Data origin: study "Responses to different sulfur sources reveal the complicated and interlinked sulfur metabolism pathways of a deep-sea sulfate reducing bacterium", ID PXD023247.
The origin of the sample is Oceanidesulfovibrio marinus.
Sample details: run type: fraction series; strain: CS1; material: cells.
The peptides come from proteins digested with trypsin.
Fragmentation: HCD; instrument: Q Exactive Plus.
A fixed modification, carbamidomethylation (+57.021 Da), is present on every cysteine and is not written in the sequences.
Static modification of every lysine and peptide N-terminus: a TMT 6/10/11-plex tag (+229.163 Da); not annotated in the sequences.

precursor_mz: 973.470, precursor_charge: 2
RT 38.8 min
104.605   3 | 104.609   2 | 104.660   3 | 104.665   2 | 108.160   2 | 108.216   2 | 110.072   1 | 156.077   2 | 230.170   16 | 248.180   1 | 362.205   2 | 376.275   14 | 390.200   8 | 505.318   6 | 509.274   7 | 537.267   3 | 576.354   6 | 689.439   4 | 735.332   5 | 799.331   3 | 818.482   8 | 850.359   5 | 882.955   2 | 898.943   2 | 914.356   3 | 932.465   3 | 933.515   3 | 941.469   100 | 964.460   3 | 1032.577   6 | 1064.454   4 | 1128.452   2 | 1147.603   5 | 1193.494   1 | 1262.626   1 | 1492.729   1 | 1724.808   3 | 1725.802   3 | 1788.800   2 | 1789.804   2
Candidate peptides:
1. CFM(ox)DDVDELAEK (99%)
Mods: oxidation on M3 | Molecular formula: C77[13C]8H134N16[15N]2O29S2 | Theoretical neutral mass: 1944.9215 Da | Matched intensity: 87% | Backbone bonds with an ion: 11 of 11 | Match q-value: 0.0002
Interpreted peaks:
- 376.275: y1
- 505.318: y2
- 576.354: y3
- 689.439: y4
- 818.482: y5
- 933.515: y6
- 1032.577: y7
- 1147.603: y8
- 1262.626: y9
- 390.200: b1
- 537.267: b2
- 799.331: b4
- 914.356: b5
- 1128.452: b7
- 1492.729: y11-CH4SO
- 735.332: b4-CH4SO
- 850.359: b5-CH4SO
- 1064.454: b7-CH4SO
- 1193.494: b8-CH4SO
- 362.205: a1
- 509.274: a2
- 941.469: prec-CH4SO^2
- 964.460: prec-H2O^2
- 230.170: tag ion